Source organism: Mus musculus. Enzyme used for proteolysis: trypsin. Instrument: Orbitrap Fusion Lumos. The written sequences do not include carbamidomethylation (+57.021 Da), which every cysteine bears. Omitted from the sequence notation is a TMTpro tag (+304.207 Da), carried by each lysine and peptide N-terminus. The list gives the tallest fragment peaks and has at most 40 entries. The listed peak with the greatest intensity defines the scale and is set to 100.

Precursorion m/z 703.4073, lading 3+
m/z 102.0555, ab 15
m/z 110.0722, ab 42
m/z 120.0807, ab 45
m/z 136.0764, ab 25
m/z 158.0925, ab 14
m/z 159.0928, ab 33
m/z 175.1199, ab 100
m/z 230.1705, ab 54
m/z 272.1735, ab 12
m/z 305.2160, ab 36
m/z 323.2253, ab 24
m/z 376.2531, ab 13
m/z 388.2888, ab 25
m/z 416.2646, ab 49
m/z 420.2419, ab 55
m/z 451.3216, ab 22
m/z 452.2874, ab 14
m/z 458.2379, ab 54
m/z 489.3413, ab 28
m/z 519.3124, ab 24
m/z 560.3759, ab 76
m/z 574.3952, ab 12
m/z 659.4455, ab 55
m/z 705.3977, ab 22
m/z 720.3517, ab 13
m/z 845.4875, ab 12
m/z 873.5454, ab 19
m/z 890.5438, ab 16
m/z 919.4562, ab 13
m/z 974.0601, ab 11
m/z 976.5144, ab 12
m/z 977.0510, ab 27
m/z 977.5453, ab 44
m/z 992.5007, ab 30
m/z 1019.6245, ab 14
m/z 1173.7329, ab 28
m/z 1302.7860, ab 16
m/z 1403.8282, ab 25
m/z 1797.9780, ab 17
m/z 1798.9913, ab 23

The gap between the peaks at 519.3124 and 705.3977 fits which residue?
Subtraction gives 186.0853, which matches the residue mass of tryptophan (W) (186.0793).

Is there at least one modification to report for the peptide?
None.

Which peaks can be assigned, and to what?
immonium E = 102.0555 | y1-NH3 = 158.0925 | immonium W = 159.0928 | y1 = 175.1199 | intact tag = 305.2160 | b1 = 420.2419 | y4 = 458.2379 | b2 = 519.3124 | b3 = 705.3977 | y5 = 890.5438 | b6 = 992.5007 | y8 = 1173.7329 | y9 = 1302.7860 | y10 = 1403.8282

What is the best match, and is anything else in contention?
DVWTEGILKPADR
Match confidence: 0.99

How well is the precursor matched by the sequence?
Calculated m/z: 703.4047; error: +3.7 ppm.

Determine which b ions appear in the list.
b1, b2, b3 and b6.

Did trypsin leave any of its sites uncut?
Zero missed sites.

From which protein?
480-kDa ankyrinG (Ank3, W6PPR4), residues 3416 to 3428.